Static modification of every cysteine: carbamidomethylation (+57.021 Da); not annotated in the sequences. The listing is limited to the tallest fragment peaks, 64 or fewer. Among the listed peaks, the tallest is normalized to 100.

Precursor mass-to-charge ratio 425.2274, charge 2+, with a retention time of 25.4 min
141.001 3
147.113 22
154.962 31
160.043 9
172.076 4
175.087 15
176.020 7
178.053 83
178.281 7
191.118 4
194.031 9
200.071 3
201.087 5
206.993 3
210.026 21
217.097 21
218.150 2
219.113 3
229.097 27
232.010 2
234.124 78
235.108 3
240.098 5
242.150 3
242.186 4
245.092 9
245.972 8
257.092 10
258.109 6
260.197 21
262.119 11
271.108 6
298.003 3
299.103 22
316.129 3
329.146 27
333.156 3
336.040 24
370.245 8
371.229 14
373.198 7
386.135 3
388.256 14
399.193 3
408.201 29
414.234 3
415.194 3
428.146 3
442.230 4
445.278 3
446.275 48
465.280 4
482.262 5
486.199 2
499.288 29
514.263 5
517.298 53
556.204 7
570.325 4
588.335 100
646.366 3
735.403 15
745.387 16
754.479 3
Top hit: NFAEQLK [high]
PTMs: none
Chemical formula: C38H60N10O12
Calculated monoisotopic mass: 848.4392 Da
Share of listed intensity explained: 49%
Bonds covered: 6 of 6
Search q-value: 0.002
Annotated peaks:
141.001 3 ?
147.113 22 y1
154.962 31 ?
160.043 9 ?
172.076 4 ?
175.087 15 ?
176.020 7 ?
178.053 83 ?
178.281 7 ?
191.118 4 int FA-CO
194.031 9 ?
200.071 3 ?
201.087 5 int AE
206.993 3 ?
210.026 21 ?
217.097 21 ?
218.150 2 ?
219.113 3 int FA
229.097 27 ?
232.010 2 ?
234.124 78 a2
235.108 3 ?
240.098 5 int EQ-H2O
242.150 3 int QL
242.186 4 y2-H2O
245.092 9 b2-NH3
245.972 8 ?
257.092 10 ?
258.109 6 int EQ
260.197 21 y2
262.119 11 b2
271.108 6 ?
298.003 3 ?
299.103 22 ?
316.129 3 b3-NH3
329.146 27 int AEQ
333.156 3 b3
336.040 24 ?
370.245 8 y3-H2O
371.229 14 y3-NH3
373.198 7 ?
386.135 3 ?
388.256 14 y3
399.193 3 ?
408.201 29 ?
414.234 3 ?
415.194 3 ?
428.146 3 ?
442.230 4 int AEQL
445.278 3 ?
446.275 48 ?
465.280 4 ?
482.262 5 ?
486.199 2 ?
499.288 29 y4-H2O
514.263 5 ?
517.298 53 y4
556.204 7 ?
570.325 4 y5-H2O
588.335 100 y5
646.366 3 ?
735.403 15 y6
745.387 16 ?
754.479 3 ?

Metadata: The study's record names Homo sapiens and Mus musculus. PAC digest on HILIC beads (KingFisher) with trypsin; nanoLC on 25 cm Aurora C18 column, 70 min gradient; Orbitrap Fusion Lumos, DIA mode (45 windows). Enzymatic digestion was performed using trypsin. The measurements used Orbitrap Fusion Lumos as the mass spectrometer and HCD for fragmentation.